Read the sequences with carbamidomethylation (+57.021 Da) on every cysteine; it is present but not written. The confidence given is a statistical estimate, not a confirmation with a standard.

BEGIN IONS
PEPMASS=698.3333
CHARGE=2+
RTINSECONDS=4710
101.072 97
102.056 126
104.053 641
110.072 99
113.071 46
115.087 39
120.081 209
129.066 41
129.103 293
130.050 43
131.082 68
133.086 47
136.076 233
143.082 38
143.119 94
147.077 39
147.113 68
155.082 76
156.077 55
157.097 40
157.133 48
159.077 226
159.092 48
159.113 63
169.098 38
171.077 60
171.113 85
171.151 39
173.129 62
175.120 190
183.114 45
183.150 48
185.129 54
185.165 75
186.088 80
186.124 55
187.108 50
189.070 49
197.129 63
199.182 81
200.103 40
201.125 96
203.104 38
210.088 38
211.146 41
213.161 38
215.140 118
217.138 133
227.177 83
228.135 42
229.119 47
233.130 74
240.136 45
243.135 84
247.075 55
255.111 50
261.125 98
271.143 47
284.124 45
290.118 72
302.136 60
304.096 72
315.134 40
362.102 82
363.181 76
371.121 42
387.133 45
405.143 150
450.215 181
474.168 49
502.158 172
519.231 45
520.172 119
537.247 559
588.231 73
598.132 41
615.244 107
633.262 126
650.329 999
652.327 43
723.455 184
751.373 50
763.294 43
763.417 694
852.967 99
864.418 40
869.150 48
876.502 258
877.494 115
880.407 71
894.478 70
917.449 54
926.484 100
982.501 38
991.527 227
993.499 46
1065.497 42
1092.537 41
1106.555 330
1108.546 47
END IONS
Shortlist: {"TGMDDLILSSGMR": "99%"}
Modified residues: none; Error: -1.0 ppm; Share of listed intensity explained: 55%; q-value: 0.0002; Protein: AAA+ ATPase domain-containing protein (AXG93_146s1020, A0A176W7G6); Location: 918-930; Residues the ladder does not order: T1-G2, G11-M12
Marked peaks:
- imm(M), 104.05
- a2, 131.08
- b2, 159.08
- internal LS-CO, 173.13
- y1, 175.12
- internal LS-H2O, 183.11
- internal GM, 189.07
- internal LI-CO, 199.18
- internal LS, 201.13
- internal LI, 227.18
- internal DL, 229.12
- internal MD, 247.08
- b3, 290.12
- internal GMD, 304.10
- internal MDD, 362.10
- y3, 363.18
- b4-H2O, 387.13
- b4, 405.14
- y4, 450.22
- b5-H2O, 502.16
- b5, 520.17
- y5, 537.25
- b6-H2O, 615.24
- b6, 633.26
- y6, 650.33
- y7, 763.42
- y8, 876.50
- y9, 991.53
- y10, 1106.56

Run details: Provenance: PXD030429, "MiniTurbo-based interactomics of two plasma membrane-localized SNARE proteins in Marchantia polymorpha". Organism of origin: Marchantia polymorpha. The sample was digested using trypsin. Fragmentation was carried out by HCD, with Q Exactive as the instrument.